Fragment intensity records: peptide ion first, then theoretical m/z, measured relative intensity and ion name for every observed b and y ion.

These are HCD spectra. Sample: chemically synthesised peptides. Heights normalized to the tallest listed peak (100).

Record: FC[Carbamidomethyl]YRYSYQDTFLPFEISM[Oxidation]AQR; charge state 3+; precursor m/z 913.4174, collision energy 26
175.119 8 y(1)
303.178 4 y(2)
308.106 5 b(2)
374.215 3 y(3)
521.250 3 y(4)
547.769 50 y(9) 2+
584.748 4 b(8) 2+
604.311 9 y(10) 2+
608.282 17 y(5)
627.271 3 b(4)
642.261 5 b(9) 2+
692.785 22 b(10) 2+
721.366 9 y(6)
766.319 8 b(11) 2+
822.861 5 b(12) 2+
850.409 14 y(7)
877.366 5 b(6)
997.477 6 y(8)
1040.429 5 b(7)
1094.530 100 y(9)
1168.488 4 b(8)
1207.614 10 y(10)
1283.515 5 b(9)
1384.563 6 b(10)
1531.631 12 b(11)
1644.715 20 b(12)
1948.911 3 y(16)

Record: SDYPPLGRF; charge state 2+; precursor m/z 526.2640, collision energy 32
166.086 4 y(1)
203.066 10 b(2)
295.176 19 y(5) 2+
322.187 1 y(2)
343.703 100 y(6) 2+
366.130 6 b(3)
379.209 5 y(3)
425.235 2 y(7) 2+
463.182 2 b(4)
492.293 6 y(4)
589.346 86 y(5)
686.398 88 y(6)
849.462 9 y(7)
886.442 1 b(8)

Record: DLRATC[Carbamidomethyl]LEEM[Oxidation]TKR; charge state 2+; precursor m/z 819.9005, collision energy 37
175.119 100 y(1)
229.118 13 b(2)
303.214 20 y(2)
385.219 15 b(3)
404.262 7 y(3)
456.257 4 b(4)
592.276 5 y(9) 2+
717.335 8 b(6)
762.387 27 y(12) 2+
830.419 8 b(7)
959.461 15 b(8)
1088.504 15 b(9)